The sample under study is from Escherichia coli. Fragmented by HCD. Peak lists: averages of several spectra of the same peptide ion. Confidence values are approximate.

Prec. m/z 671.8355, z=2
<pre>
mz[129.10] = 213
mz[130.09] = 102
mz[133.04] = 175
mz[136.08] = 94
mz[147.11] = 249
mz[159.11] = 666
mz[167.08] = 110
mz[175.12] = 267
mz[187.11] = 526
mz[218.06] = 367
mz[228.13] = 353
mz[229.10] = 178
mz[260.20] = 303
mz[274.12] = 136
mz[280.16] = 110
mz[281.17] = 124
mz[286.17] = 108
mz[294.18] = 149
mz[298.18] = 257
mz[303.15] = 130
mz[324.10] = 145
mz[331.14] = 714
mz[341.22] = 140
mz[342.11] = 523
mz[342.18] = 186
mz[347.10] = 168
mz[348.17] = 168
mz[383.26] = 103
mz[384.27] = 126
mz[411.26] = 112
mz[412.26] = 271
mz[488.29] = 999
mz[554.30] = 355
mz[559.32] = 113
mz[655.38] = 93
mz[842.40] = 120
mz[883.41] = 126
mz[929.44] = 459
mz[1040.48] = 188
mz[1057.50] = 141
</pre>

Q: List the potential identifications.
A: SVVQSSSNPYFK
Assignment confidence: very high, 99%

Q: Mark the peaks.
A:
- 129.10: y1-H2O
- 130.09: y1-NH3
- 136.08: imm(Y)
- 147.11: y1
- 159.11: a2
- 187.11: b2
- 286.17: b3
- 294.18: y2
- 554.30: y4
- 842.40: y7
- 929.44: y8
- 1057.50: y9

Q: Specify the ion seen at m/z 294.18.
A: Ion: y2. m/z: 294.18. Corresponds to the last 2 residues (FK), charge 1+.

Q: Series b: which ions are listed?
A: b2 and b3.

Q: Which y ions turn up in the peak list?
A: y1, y2, y4, y7, y8 and y9.